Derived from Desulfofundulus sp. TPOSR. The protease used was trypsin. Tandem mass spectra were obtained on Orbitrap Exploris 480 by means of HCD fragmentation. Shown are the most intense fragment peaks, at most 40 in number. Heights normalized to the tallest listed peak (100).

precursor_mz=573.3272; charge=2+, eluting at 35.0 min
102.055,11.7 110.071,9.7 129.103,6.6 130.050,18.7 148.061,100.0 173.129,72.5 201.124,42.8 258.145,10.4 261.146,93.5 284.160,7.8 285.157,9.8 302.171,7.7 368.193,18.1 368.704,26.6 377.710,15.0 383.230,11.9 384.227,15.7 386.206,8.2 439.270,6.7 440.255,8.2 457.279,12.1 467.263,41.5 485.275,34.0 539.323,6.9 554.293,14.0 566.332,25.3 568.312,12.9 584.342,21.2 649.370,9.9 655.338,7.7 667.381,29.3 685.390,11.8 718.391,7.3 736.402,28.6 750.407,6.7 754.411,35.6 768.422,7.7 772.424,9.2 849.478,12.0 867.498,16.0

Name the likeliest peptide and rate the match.
TVGAGVVTSIIE
Match confidence: very high

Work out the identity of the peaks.
148.061  y1
261.146  y2
173.129  a2
201.124  b2
467.263  b6-H2O
754.411  b9-H2O
485.275  b6
667.381  b8-H2O
566.332  b7-H2O
584.342  b7
130.050  y1-H2O
368.193  b5-H2O
867.498  b10-H2O
457.279  a6
685.390  b8
102.055  imm. E
258.145  b3
285.157  int VGAG
772.424  b9
386.206  b5
284.160  int TSI-H2O
302.171  int TSI

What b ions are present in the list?
b2, b3, b5, b6, b7, b8 and b9.

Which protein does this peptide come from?
Elongation factor Tu (tuf, A0A6N7ILQ5, Desulfofundulus thermobenzoicus), residues 389 to 400; number of other genes with the same peptide: 1.

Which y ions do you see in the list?
y1 and y2.

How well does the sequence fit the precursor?
Compared with the calculated m/z (573.3243), the error amounts to +5.1 ppm.